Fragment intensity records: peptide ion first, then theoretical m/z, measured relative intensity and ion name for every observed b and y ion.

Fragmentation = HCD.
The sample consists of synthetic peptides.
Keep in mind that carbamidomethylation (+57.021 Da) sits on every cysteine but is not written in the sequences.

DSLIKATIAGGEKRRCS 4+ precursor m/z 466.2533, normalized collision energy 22
106.05 7 y1+
203.07 12 b2+
316.15 3 b3+
340.84 19 y9+++
353.69 5 y5++
365.21 4 b7++
378.53 8 y10+++
457.27 6 b9++
475.24 50 y8++
478.59 10 y13+++
510.75 100 y9++
516.29 32 y14+++
553.98 64 y15+++
567.30 11 y10++
582.99 4 y16+++
586.32 4 b16+++
617.82 4 y11++
628.37 4 b6+
653.34 6 y12++
717.39 3 y13++
729.41 22 b7+
842.50 5 b8+

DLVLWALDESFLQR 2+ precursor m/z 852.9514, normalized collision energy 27
175.12 15 y1+
229.12 77 b2+
303.18 11 y2+
328.19 100 b3+
416.26 10 y3+
441.27 24 b4+
563.33 11 y4+
627.35 13 b5+
650.36 16 y5+
698.39 11 b6+
779.40 15 y6+
811.47 4 b7+
894.43 29 y7+
1007.52 32 y8+
1078.55 52 y9+
1264.63 28 y10+
1377.72 9 y11+

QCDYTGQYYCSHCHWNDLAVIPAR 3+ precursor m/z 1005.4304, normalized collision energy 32
172.11 1 y3++
175.12 24 y1+
246.16 5 y2+
289.10 20 b2+
343.21 100 y3+
404.12 13 b3+
456.29 42 y4+
555.36 23 y5+
567.19 5 b4+
626.40 31 y6+
646.35 9 y11++
668.23 3 b5+
725.26 7 b6+
726.36 9 y12++
739.48 61 y7+
794.89 11 y13++
838.41 10 y14++
853.31 5 b7+
854.51 16 y8+
918.43 23 y15++
968.55 40 y9+
1081.49 34 y17++
1145.52 5 y18++
1154.63 39 y10+
1174.03 37 y19++
1224.55 22 y20++
1230.46 3 b19++
1291.69 30 y11+
1306.08 7 y21++
1363.60 9 y22++
1451.72 18 y12+
1588.78 4 y13+
1675.81 3 y14+

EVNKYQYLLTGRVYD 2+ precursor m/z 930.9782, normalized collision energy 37
229.12 26 b2+
297.11 5 y2+
343.16 9 b3+
471.26 6 b4+
552.28 7 y4+
609.30 26 y5+
634.32 20 b5+
710.35 48 y6+
762.38 7 b6+
823.43 55 y7+
936.51 60 y8+
1099.58 78 y9+
1227.64 100 y10+
1390.70 98 y11+
1518.80 11 y12+
1632.84 7 y13+

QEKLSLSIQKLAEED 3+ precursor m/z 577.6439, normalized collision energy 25
134.04 100 y1+
258.11 6 b2+
263.09 26 y2+
392.13 8 y3+
393.72 15 b7++
416.71 10 y7++
450.26 12 b8++
473.25 28 y8++
514.29 6 b9++
586.32 9 b5+
634.88 13 b11++
670.40 23 b12++
704.35 44 y6+
734.92 50 b13++
786.44 35 b7+
799.44 39 b14++
832.40 70 y7+
899.52 9 b8+
945.49 23 y8+
1032.52 9 y9+

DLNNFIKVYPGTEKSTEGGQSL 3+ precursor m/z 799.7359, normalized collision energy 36
132.10 60 y1+
219.13 100 y2+
229.12 28 b2+
343.16 13 b3+
457.20 17 b4+
604.27 63 b5+
645.81 6 y13++
717.36 22 b6+
845.45 7 b7+
944.52 50 b8+
1107.58 22 b9+
1290.62 11 y13+

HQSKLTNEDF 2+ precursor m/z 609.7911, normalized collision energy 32
166.09 60 y1+
266.12 60 b2+
281.11 21 y2+
410.16 10 y3+
469.74 21 b8++
527.25 100 b9++
594.34 18 b5+
695.38 16 b6+
953.46 35 y8+
1081.52 17 y9+

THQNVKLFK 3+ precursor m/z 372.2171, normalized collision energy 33
147.11 100 y1+
239.11 66 b2+
294.18 70 y2+
367.17 25 b3+
407.27 33 y3+
481.22 36 b4+
535.36 27 y4+
580.28 22 b5+

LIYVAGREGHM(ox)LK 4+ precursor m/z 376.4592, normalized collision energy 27
147.11 5 y1+
227.18 6 b2+
260.20 5 y2+
301.16 1 y5++
338.84 1 y9+++
371.87 1 y10+++
407.23 3 y3+
426.22 2 y11+++
472.24 8 y8++
480.27 1 b9++
507.76 100 y9++
544.29 1 y4+
557.30 59 y10++
601.31 1 y5+
638.83 16 y11++
730.36 1 y6+
943.48 1 y8+
1014.51 1 y9+

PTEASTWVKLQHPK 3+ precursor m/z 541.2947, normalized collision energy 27
147.11 17 y1+
199.11 29 b2+
244.17 46 y2+
328.15 8 b3+
375.73 9 y6++
381.22 7 y3+
399.19 5 b4+
509.28 14 y4+
612.35 15 y10++
622.37 19 y5+
647.87 27 y11++
689.86 17 b12++
712.39 100 y12++
750.46 17 y6+
762.91 98 y13++
849.53 6 y7+

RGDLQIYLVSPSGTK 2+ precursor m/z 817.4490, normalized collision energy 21
147.11 19 y1+
248.16 14 y2+
305.18 11 y3+
329.16 42 b3+
489.27 74 y5+
529.80 15 b9++
576.30 97 y6+
675.37 24 y7+
683.38 21 b6+
788.45 35 y8+
846.45 25 b7+
951.51 12 y9+
959.53 20 b8+
1058.60 100 b9+
1064.60 11 y10+
1145.63 71 b10+
1305.74 21 y12+

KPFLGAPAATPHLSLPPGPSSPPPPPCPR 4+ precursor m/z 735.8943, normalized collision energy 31
175.12 2 y1+
226.15 4 b2+
272.17 1 b5++
272.17 1 y2+
313.66 9 y5++
362.18 36 y6++
373.22 1 b3+
410.71 43 y7++
427.25 1 b9++
459.24 100 y8++
486.31 2 b4+
502.75 2 y9++
529.26 4 y4+
533.64 1 b16+++
585.00 2 b18+++
594.83 5 b12++
614.37 7 b6+
617.35 1 b19+++
626.31 12 y5+
651.37 7 b13++
694.89 10 b14++
696.69 1 y20+++
720.36 2 y14++
723.36 38 y6+
751.43 32 b15++
799.96 10 b16++
820.41 53 y7+
820.42 53 y16++
853.49 1 b9+
876.99 26 b18++
917.47 28 y8+
954.54 3 b10+
969.04 1 b20++
1012.55 9 b21++
1091.53 2 y10+
1501.85 16 b15+

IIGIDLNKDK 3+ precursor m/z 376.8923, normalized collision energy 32
147.11 13 y1+
227.18 10 b2+
262.14 22 y2+
284.20 3 b3+
309.18 4 y5++
366.70 11 y6++
390.23 24 y3+
423.24 7 y7++
451.75 15 y8++
504.28 37 y4+
508.29 4 y9++
617.36 36 y5+
732.39 100 y6+
845.47 5 y7+
902.49 30 y8+

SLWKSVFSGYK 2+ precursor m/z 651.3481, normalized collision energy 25
147.11 12 y1+
201.12 16 b2+
310.18 2 y2+
367.20 5 y3+
387.20 16 b3+
454.23 11 y4+
458.25 5 y8++
515.30 3 b4+
551.29 100 y9++
601.30 12 y5+
602.33 5 b5+
607.83 10 y10++
700.37 9 y6+
701.40 6 b6+
787.40 86 y7+
848.47 4 b7+
915.49 52 y8+
992.52 5 b9+
1101.57 31 y9+
1155.58 6 b10+